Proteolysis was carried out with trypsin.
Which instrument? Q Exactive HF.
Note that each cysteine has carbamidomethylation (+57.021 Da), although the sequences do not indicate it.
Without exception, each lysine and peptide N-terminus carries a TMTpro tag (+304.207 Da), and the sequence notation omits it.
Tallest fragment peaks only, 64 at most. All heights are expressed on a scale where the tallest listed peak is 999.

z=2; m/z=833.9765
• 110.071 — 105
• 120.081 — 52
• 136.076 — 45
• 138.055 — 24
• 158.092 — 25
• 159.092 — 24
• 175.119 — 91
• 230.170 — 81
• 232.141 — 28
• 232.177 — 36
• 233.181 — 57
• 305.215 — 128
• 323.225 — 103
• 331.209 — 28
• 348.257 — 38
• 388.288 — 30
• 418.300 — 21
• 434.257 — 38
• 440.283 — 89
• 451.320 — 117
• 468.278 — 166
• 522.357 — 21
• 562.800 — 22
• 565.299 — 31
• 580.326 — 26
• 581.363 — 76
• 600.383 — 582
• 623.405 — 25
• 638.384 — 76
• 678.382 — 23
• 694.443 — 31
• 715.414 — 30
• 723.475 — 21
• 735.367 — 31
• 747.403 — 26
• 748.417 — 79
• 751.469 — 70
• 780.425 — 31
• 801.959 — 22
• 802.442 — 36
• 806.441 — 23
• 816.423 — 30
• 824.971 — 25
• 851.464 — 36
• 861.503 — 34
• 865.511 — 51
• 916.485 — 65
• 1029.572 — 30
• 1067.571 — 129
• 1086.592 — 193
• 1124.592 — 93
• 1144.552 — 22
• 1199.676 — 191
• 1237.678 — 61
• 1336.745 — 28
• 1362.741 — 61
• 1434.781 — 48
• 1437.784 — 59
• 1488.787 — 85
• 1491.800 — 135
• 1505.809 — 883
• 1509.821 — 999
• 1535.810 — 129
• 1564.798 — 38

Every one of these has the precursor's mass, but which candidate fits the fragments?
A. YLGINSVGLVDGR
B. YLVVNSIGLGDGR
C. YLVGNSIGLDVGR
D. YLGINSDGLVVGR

(D)

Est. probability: 99%
Interpreted peaks:
| m/z | ion |
|---|---|
| 175.119 | y1 |
| 232.141 | y2 |
| 331.209 | y3 |
| 600.383 | y6 |
| 715.414 | y7 |
| 802.442 | y8 |
| 916.485 | y9 |
| 1029.572 | y10 |
| 1086.592 | y11 |
| 1199.676 | y12 |
| 468.278 | b1 |
| 581.363 | b2 |
| 638.384 | b3 |
| 751.469 | b4 |
| 865.511 | b5 |
| 1067.571 | b7 |
| 1124.592 | b8 |
| 1237.678 | b9 |
| 1336.745 | b10 |
| 158.092 | y1-NH3 |
| 440.283 | a1 |
| 723.475 | a4 |
| 824.971 | p-H2O²⁺ |
| 136.076 | imm. Y |
| 305.215 | whole tag |